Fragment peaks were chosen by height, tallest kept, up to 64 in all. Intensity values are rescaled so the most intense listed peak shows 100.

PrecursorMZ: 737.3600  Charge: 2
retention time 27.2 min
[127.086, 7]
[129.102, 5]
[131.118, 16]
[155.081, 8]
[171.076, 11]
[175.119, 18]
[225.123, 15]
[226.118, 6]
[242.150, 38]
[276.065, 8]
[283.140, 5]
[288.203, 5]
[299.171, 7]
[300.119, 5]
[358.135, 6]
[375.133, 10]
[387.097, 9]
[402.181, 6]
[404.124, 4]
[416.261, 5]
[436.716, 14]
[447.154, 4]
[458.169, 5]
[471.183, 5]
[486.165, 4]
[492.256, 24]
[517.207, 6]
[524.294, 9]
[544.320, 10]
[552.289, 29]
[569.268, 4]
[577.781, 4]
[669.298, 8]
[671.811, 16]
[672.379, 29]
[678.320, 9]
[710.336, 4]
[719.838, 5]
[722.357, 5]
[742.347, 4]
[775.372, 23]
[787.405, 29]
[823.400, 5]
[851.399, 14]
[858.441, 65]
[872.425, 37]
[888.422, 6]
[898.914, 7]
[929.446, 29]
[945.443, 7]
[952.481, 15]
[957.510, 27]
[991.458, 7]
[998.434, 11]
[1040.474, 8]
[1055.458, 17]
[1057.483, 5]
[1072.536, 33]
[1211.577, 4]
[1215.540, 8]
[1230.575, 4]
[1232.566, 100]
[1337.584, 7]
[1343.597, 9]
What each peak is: y10 at 1232.566, y7 at 858.441, b2 at 242.150, y9 at 1072.536, y5 at 672.379, y6 at 787.405, y8 at 957.510, y1 at 175.119, y11-H2O++ at 671.811, b2-NH3 at 225.123, internal C[+57.0215]DV at 375.133, y4 at 544.320, y11-NH3 at 1343.597, internal C[+57.0215]D at 276.065, y10-NH3 at 1215.540, b6-H2O at 669.298, b4 at 517.207, b3 at 402.181, y2 at 288.203, y3 at 416.261, internal QC[+57.0215]D at 404.124
Candidate peptides:
* IQC[+57.0215]DVADQQQLR (prob. 0.99)
Calculated monoisotopic mass: 1472.7042 Da
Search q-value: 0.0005
Protein's organism: Homo sapiens
Observed mass: 1472.705 Da
Cleavage: one end was not made by the enzyme
Order not fixed by the main ion series: I1-Q2

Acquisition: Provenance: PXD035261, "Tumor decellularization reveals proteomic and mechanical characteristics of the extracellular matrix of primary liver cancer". Sample from Homo sapiens. The proteins had been digested by trypsin. Instrument: Orbitrap Fusion Lumos (fragmentation by HCD).